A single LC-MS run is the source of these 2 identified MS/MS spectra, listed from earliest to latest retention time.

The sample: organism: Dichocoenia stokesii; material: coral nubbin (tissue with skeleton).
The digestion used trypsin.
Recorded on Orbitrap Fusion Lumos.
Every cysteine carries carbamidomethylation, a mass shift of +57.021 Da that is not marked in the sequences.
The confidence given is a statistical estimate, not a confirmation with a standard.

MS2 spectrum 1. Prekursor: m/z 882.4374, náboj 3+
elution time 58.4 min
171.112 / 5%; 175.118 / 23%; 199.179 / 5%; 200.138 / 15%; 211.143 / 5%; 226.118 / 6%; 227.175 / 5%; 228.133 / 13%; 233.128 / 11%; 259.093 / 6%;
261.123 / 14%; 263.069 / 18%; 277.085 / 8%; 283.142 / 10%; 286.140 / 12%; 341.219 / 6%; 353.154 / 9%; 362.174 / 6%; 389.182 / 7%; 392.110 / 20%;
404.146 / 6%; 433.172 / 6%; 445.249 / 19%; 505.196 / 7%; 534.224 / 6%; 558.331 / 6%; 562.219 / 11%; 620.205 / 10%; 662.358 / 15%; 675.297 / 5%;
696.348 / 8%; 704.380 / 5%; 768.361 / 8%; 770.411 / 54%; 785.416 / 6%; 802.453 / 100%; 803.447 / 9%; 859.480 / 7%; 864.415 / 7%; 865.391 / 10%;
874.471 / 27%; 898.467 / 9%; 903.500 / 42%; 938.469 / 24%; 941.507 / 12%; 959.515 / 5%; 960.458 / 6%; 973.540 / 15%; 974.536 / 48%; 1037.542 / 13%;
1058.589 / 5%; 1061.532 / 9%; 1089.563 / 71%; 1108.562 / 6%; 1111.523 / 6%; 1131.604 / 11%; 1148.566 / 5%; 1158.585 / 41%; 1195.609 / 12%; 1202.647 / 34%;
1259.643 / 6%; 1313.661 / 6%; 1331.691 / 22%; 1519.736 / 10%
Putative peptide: NILENPGWTTPYTPYQPELAQGR
Estimated confidence: 90%
Lower-ranked matches: none close
Assignments: 175.12 = y1 | 200.14 = a2 | 228.13 = b2 | 341.22 = b3 | 389.18 = WTT internal | 770.41 = y7 | 898.47 = y8 | 1061.53 = y9 | 1158.59 = y10 | 1519.74 = y13

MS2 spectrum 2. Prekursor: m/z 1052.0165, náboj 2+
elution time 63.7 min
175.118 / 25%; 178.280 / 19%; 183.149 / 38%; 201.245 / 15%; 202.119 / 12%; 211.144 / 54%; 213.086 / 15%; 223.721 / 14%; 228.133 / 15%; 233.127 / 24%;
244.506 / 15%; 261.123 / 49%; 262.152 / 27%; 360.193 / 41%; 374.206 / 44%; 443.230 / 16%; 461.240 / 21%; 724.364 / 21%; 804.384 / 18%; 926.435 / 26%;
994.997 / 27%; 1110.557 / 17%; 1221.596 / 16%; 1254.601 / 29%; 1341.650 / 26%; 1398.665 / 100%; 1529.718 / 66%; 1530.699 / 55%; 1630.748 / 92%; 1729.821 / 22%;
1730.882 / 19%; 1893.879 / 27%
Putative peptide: LPYVTMGSGSLAAMSVFESR
Estimated confidence: 99%
Lower-ranked matches: none close
Assignments: 175.12 = y1 | 183.15 = a2 | 211.14 = b2 | 233.13 = PY-28 internal | 261.12 = PY internal | 262.15 = y2 | 360.19 = PYV internal | 374.21 = b3 | 461.24 = PYVT internal | 724.36 = y6 | 926.44 = y8 | 1110.56 = y10 | 1254.60 = y12 | 1341.65 = y13 | 1398.67 = y14 | 1529.72 = y15 | 1630.75 = y16 | 1729.82 = y17